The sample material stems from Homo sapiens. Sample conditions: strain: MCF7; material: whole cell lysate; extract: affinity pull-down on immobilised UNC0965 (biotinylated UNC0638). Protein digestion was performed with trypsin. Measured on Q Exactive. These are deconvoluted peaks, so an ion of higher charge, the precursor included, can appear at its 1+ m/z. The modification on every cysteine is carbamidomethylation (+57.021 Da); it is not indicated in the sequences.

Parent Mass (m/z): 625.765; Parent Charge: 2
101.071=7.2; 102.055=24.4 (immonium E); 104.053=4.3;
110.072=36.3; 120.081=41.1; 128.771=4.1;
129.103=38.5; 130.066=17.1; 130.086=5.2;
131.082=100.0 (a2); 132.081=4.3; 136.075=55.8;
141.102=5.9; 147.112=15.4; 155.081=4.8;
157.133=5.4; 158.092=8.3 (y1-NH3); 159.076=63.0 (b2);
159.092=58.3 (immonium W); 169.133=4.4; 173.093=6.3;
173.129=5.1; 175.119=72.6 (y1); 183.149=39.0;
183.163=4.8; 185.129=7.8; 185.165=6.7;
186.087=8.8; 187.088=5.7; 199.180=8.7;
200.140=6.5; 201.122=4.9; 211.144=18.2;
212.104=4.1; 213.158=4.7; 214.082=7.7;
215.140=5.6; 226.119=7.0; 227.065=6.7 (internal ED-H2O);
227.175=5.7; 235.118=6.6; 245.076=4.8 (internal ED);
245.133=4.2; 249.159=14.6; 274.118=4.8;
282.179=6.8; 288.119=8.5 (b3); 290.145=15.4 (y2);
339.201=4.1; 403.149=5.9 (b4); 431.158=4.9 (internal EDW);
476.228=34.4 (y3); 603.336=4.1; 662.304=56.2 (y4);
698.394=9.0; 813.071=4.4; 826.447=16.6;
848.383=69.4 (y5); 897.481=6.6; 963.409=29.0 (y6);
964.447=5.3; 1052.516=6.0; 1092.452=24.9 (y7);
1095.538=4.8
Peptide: SAEDWWWDR
ID confidence: almost certain
Other contenders: nothing close
Elemental formula: C58H71N15O17; Monoisotopic mass: 1249.5152 Da; Intensity explained: 54%; Bond coverage: 7 of 8; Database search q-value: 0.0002